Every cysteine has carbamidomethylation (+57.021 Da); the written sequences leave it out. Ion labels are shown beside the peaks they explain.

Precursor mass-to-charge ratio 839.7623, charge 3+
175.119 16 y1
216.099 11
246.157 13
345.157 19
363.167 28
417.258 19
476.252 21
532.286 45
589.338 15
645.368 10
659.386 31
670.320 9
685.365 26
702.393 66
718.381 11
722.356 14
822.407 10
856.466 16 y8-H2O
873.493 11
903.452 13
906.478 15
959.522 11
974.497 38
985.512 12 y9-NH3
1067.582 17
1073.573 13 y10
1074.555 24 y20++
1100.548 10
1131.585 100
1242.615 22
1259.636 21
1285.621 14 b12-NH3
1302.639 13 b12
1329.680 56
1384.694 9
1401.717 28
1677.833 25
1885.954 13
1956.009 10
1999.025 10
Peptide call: AVQAITPYLEESAAAQLAVAEESR (0.60); else ALEMKGESAPESVATGELRDALSR (0.10); else anything else (0.30)
The fragments do not clearly separate these candidates.

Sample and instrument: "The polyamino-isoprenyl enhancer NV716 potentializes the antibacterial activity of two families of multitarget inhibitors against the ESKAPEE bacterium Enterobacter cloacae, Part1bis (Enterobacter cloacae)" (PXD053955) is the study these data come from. This sample is of Enterobacter cloacae origin. Recorded for this sample: strain: ATCC 23355; material: cell lysate; extract: streptavidin enrichment of click-labelled proteins. Protease: trypsin. MS/MS acquired on Q Exactive Plus. Note that fragments of known charge are reported as if singly charged.